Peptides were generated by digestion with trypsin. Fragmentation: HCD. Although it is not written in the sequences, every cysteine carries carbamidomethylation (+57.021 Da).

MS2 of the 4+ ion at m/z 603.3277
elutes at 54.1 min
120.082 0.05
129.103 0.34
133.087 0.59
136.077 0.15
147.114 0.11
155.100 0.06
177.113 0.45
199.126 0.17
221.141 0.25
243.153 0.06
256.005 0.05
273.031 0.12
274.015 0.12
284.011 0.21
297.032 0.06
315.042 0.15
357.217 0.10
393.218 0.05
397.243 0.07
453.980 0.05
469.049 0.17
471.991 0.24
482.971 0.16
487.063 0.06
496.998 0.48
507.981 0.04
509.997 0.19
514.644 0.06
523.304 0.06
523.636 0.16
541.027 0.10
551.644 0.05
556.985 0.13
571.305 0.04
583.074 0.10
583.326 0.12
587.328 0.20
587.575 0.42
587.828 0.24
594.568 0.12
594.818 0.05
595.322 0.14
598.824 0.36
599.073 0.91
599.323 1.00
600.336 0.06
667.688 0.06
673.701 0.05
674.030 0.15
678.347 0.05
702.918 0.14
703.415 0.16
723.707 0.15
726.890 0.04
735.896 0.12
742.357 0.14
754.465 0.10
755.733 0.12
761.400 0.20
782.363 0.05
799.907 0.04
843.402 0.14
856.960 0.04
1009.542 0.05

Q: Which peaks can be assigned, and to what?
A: 147.114 -> y1 | 393.218 -> y3 | 742.357 -> y6 | 843.402 -> y7 | 678.347 -> y11^2+ | 799.907 -> y13^2+ | 571.305 -> y14^3+ | 723.707 -> y18^3+ | 761.400 -> y19^3+ | 357.217 -> b3 | 600.336 -> b5 | 702.918 -> b12^2+ | 523.304 -> b13^3+ | 556.985 -> b14^3+ | 1009.542 -> b17^2+ | 129.103 -> y1-H2O | 587.328 -> p-CH4SO^4+ | 598.824 -> p-H2O^4+ | 599.073 -> p-NH3^4+ | 120.082 -> immonium F | 136.077 -> immonium Y | 587.575 -> p-CH4SO^4+ 13C | 587.828 -> p-CH4SO^4+ 13C2 | 599.323 -> p-NH3^4+ 13C | 703.415 -> b12^2+ 13C

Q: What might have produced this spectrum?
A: KLDDKVLDKIVHYTSFDVM[+15.9949]K
Conf.: 99%
Could also be: none close

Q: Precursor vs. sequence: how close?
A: m/z calculated: 603.3226. Resulting error: +8.4 ppm.

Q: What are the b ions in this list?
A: b3, b5, b12, b13, b14 and b17.

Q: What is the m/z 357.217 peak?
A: Peak m/z 357.217 -> b3: the first 3 residues (KLD), charge 1+.

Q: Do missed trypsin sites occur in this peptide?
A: Uncut after K1, K5 and K9; total 3.